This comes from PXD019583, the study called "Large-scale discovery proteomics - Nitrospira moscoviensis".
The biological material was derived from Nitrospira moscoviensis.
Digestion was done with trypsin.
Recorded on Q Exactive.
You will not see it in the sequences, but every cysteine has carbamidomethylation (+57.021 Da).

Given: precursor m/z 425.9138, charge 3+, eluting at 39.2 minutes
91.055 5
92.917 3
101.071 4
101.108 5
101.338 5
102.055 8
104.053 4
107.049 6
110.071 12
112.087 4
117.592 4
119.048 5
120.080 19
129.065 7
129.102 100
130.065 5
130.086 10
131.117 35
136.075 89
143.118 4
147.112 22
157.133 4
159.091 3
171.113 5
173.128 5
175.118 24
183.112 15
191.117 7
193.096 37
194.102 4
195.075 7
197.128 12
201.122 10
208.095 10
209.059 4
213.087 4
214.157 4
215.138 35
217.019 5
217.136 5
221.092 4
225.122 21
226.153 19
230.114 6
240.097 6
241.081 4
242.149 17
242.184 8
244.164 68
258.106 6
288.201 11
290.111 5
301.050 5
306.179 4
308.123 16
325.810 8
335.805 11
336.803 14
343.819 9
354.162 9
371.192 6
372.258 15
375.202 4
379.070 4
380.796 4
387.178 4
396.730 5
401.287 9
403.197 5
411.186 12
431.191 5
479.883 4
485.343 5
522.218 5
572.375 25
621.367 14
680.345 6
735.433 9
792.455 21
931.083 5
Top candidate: LQELGYSLKPK
ID confidence: very strong
Modified residues: none | Calculated mass: 1274.7234 Da | Explained intensity: 49% | Cleavages seen: 9 of 10 | Protein's organism: Nitrospira moscoviensis | Precursor neutral mass: 1274.720 Da | Order not shown by the fragments: L1-Q2
Peak assignments:
mz,ion
147.112,y1
244.164,y2
372.258,y3
485.343,y4
572.375,y5
735.433,y6
792.455,y7
396.730,y7++
242.149,b2
371.192,b3
129.102,y1-H2O
130.086,y1-NH3
226.153,y2-H2O
225.122,b2-NH3
354.162,b3-NH3
214.157,a2
290.111,int(GYS-H2O)
308.123,int(GYS)
101.071,imm Q
101.108,imm K
102.055,imm E
136.075,imm Y